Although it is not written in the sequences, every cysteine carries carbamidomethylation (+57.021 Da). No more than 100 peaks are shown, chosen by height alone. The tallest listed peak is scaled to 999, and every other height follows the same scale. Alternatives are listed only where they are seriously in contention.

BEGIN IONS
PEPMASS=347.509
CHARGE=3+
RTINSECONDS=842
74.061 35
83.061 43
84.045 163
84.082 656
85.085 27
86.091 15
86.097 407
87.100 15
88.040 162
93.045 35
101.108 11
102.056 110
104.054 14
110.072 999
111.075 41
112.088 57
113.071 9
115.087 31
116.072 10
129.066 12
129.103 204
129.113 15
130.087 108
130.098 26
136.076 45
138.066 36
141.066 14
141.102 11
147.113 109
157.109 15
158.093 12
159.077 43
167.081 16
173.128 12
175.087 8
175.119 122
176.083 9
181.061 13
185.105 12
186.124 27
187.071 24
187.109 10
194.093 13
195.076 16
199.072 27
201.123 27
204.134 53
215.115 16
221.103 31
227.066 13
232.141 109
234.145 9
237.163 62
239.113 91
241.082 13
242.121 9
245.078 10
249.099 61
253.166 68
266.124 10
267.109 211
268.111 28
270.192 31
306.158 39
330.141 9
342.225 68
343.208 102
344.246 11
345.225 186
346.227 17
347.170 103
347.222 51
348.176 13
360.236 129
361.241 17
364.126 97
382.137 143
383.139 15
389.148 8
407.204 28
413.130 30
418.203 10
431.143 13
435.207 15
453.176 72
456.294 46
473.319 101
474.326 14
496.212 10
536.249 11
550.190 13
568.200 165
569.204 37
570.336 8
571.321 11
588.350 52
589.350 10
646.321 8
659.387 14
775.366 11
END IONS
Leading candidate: HEDADIRGK - 0.99
Modified residues: none
Chemical formula: C42H69N15O16
Calculated mass: 1039.5047 Da
Backbone bonds with an ion: 7 of 8
Organism: Homo sapiens
Observed mass: 1039.505 Da
Annotation:
- immonium H, 110.072
- immonium K-NH3, 84.082
- immonium L/I, 86.097
- b2, 267.109
- y1-H2O, 129.103
- b5, 568.200
- immonium E-H2O, 84.045
- immonium D, 88.040
- b3, 382.137
- y3, 360.236
- immonium E, 102.056
- y1, 147.113
- y1-NH3, 130.087
- y3-NH3, 343.208
- y4, 473.319
- b3-H2O, 364.126
- a2, 239.113
- b4, 453.176
- y3-H2O, 342.225
- y4++, 237.163
- b2-H2O, 249.099
- immonium R-NH3, 112.088
- y2, 204.134
- y5, 588.350
- y4-NH3, 456.294
- int DA-CO, 159.077
- immonium H isotope, 111.075
- b5 isotope, 569.204
- y1++, 74.061
- int IR, 270.192
- b2 isotope, 268.111
- immonium K-NH3 isotope, 85.085
- y2-H2O, 186.124
- int DA, 187.071
- y3 isotope, 361.241
- immonium L/I isotope, 87.100
- b3 isotope, 383.139
- immonium R, 129.113
- y6, 659.387
- y4 isotope, 474.326
- b5-H2O, 550.190
- int EDAD, 431.143
- int ED-H2O, 227.066
- y5-NH3, 571.321
- immonium K, 101.108
- int ED, 245.078
- y5 isotope, 589.350
- y2-NH3, 187.109
- y5-H2O, 570.336

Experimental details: The sample is from Homo sapiens. The proteins had been digested by trypsin. Fragment ions were generated by HCD.